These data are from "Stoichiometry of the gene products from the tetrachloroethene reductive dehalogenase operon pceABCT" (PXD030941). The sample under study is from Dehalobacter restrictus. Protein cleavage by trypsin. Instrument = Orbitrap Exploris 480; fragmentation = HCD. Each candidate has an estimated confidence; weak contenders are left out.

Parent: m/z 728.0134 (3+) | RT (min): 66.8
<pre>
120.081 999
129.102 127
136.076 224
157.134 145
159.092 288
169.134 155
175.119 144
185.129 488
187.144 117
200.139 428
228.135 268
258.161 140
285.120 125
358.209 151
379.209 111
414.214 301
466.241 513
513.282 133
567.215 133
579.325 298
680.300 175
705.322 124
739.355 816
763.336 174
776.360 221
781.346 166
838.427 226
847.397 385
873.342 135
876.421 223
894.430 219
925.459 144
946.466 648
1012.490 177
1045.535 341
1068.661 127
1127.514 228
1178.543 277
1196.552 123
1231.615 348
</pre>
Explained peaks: 120.081 is imm. F, 157.134 is a2, 175.119 is y1, 185.129 is b2, 379.209 is y3, 466.241 is y4, 579.325 is y5, 739.355 is y6, 838.427 is y7, 925.459 is y8, 1012.490 is y9, 1127.514 is y10
Call: IAIPVDNNSMDSSVC(+57.02)ISFGR
Conf.: confident
Close rivals: n/a
Modified residues: carbamidomethylation on C15; Molecular formula: C91H148N26O32S2; Monoisotopic mass: 2181.0194 Da; Cleavages seen: 10 of 19; Protein match: Dinitrogenase iron-molybdenum cofactor biosynthesis protein (GQ588_01670, A0A857DFP3); Residues: 3-22; Order not shown by the fragments: I1-A2, I3-M10, F18-G19